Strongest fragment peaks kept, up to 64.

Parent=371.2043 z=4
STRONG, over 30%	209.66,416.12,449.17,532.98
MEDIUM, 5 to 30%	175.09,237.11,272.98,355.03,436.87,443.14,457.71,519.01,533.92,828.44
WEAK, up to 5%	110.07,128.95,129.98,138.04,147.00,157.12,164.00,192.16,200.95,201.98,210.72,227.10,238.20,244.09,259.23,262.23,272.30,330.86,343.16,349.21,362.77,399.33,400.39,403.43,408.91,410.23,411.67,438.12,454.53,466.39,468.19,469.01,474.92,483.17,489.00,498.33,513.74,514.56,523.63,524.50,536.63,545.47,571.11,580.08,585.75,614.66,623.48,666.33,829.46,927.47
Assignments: y1+ +R = 175.09 | y3++ +SR = 209.66 | y6++ +RLE = 408.91 | y6+++ = 272.98 | y9++ +NLD = 580.08 | y10++ +S = 623.48 | y10+++ = 416.12 | y11+++ +V = 449.17 | b2+ +HV = 237.11 | b4+ +SN = 438.12 | b6+ +LD = 666.33 | b7++ +R = 411.67 | b8++ +L = 468.19 | b9++ +E = 532.98 | y11-H2O+++ = 443.14
Sequence: HVSNLDRLESRR [0.99]
Mods: none | Theoretical neutral mass: 1480.7859 Da | Precursor mass error: +1.5 ppm | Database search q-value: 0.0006 | Order not shown by the fragments: L5-D6, S10-R11

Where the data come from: The biological material was derived from Lathyrus oleraceus. The proteins were cleaved with trypsin. Acquired on LTQ Orbitrap with CID. The fragment scans are low resolution (about ±0.5 m/z).